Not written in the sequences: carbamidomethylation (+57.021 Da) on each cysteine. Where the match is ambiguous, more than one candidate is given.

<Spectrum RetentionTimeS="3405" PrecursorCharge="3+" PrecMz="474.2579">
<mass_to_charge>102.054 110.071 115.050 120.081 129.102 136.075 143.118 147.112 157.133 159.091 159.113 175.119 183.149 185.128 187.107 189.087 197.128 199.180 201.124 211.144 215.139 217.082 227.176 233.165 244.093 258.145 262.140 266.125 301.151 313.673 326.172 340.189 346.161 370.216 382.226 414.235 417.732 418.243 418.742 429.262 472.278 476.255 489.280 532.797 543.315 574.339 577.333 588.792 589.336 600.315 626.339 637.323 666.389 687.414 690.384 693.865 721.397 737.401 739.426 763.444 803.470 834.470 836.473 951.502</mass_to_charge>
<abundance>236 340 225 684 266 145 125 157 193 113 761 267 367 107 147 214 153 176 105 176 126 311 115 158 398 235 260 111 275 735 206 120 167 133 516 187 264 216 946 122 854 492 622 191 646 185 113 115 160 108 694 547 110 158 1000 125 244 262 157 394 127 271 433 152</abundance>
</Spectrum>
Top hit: GGELLDPLHATAAR
Conf.: very high
Calculated monoisotopic mass: 1419.7470 Da; Precursor mass error: +3.4 ppm; Intensity explained: 35%; Backbone bonds with an ion: 10 of 13; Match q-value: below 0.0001; Protein's organism: Toxoplasma gondii; Order not shown by the fragments: T11-A13
Identified fragments:
175.119 y1
418.243 y4
489.280 y5
626.339 y6
313.673 y6++
739.426 y7
370.216 y7++
836.473 y8
418.742 y8++
951.502 y9
476.255 y9++
532.797 y10++
589.336 y11++
115.050 b2
244.093 b3
326.172 LDP internal
102.054 E immonium
110.071 H immonium

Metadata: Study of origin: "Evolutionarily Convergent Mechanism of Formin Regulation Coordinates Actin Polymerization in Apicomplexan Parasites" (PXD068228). In terms of species, the sample is from Toxoplasma gondii ME49. Sample conditions: strain: ME49; extract: in-gel tryptic digest. Cleavage enzyme: trypsin. Recorded on Orbitrap Eclipse.